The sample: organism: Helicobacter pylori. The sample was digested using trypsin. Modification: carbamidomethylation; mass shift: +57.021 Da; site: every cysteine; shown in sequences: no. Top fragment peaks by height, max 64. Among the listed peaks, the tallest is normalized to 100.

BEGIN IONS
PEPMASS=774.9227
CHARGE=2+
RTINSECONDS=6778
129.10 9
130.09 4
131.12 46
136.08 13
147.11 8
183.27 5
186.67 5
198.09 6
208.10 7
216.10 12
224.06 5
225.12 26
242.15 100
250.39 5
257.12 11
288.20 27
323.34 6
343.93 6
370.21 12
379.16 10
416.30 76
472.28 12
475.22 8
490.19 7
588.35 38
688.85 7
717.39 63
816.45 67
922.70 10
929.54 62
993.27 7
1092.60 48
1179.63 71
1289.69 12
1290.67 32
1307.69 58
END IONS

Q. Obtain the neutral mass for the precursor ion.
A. 1547.831 Da, where the mass equals 2 times (m/z − 1.00728).

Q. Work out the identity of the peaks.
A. 129.10: y1-H2O, 130.09: y1-NH3, 136.08: imm(Y), 147.11: y1, 198.09: internal QS-H2O, 216.10: internal QS, 225.12: b2-NH3, 242.15: b2, 257.12: internal QQ, 370.21: b3, 379.16: internal QSY, 416.30: y3, 588.35: y5, 717.39: y6, 816.45: y7, 929.54: y8, 1092.60: y9, 1179.63: y10, 1289.69: y11-H2O, 1290.67: y11-NH3, 1307.69: y11

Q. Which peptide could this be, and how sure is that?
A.
- IQQSYLVEGDLRK, 99%

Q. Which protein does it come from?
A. Small ribosomal subunit protein uS13 (rpsM, P56020, Helicobacter pylori), residues 60 to 72.

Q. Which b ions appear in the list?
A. b2 and b3.

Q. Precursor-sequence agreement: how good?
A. With a calculated m/z of 774.9227, the error comes to +0.1 ppm.